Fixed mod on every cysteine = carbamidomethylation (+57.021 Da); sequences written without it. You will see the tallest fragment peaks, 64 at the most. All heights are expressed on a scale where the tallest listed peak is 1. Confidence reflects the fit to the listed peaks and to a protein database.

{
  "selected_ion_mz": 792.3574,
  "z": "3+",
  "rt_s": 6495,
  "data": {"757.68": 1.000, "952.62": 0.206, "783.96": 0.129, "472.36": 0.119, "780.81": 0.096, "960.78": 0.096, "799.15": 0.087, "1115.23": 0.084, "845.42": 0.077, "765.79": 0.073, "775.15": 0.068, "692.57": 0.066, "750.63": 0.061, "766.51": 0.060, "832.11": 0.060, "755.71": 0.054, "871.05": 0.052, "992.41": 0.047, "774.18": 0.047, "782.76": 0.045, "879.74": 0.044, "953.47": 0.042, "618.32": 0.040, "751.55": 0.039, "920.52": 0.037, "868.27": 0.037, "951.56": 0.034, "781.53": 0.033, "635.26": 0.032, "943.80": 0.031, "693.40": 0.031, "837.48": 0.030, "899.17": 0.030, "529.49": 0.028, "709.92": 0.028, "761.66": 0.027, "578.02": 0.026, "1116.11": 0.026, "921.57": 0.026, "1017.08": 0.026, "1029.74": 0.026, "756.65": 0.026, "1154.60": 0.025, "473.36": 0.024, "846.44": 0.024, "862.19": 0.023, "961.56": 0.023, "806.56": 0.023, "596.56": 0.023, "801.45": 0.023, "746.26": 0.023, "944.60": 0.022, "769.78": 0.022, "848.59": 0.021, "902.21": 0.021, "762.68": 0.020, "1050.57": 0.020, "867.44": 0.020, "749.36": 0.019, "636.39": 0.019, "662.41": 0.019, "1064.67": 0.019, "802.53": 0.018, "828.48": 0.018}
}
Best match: CATDAVQVFGGNGFNSDYPVEK - strong, 90%
PTMs: only the fixed ones
Elemental formula: C103H151N27O36S
Error: -1.3 ppm
Bonds covered: 5 of 21
Observed mass: 2374.050 Da
Order not fixed by the main ion series: C1-V8, F9-F14, S16-Y18, P19-E21
Labelled peaks:
472.36,y4
473.36,y4+i
757.68,y14-NH3^2
837.48,y7
845.42,b8
846.44,b8+i
951.56,y8
952.62,b18^2
1115.23,b21^2

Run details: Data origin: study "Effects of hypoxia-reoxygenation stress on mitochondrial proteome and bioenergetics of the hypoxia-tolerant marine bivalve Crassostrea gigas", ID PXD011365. Species sampled: Magallana gigas. Recorded for this sample: material: gill mitochondria; extract: phosphoprotein-enriched mitochondrial proteins. The proteins underwent trypsin digestion. These are CID spectra. The fragment scans are low resolution (about ±0.5 m/z).